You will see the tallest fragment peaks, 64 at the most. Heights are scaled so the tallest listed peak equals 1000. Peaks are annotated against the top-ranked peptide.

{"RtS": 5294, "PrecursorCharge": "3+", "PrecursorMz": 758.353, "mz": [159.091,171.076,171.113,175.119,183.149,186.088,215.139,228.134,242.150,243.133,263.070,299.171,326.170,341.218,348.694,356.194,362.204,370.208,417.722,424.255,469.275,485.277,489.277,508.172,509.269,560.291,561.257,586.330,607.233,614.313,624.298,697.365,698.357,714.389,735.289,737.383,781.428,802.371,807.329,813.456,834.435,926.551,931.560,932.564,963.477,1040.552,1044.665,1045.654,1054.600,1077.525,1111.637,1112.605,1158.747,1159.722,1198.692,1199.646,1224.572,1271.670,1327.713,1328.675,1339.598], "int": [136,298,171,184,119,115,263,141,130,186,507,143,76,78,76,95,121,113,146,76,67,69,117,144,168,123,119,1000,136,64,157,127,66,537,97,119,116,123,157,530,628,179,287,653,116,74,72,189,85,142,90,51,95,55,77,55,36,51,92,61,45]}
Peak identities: 362.204 y3 +SQK; 509.269 y4 +F; 624.298 y5 +D; 737.383 y6 +L; 834.435 y7 +P; 417.722 y7^2+; 963.477 y8 +E; 1077.525 y9 +N; 1224.572 y10 +F; 1339.598 y11 +D; 243.133 b2 +LE; 215.139 a2; 326.170 internal-PLD
Assignment: LEPASSFAMDFNEPLDFSQK
How sure: 99%
Other possibilities: none
Mods: none | Molecular formula: C102H149N23O34S | Cleavages seen: 10 of 19 | Residues whose order the peaks leave open: L1-E2, P3-M9, S18-K20
Likely co-fragmented peptide: VAGQLLPLAYNLLK (2+), giving 171.113 b2; 228.134 b3; 356.194 b4; 469.275 b5; 931.560 y8

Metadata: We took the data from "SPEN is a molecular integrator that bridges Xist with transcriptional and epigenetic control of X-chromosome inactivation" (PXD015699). Taxon: Mus musculus. Experimental condition: material: nuclear extract; extract: GFP-trap immunoprecipitate. The protein sample was treated with trypsin for digestion. Recorded with HCD fragmentation (instrument: Q Exactive HF-X).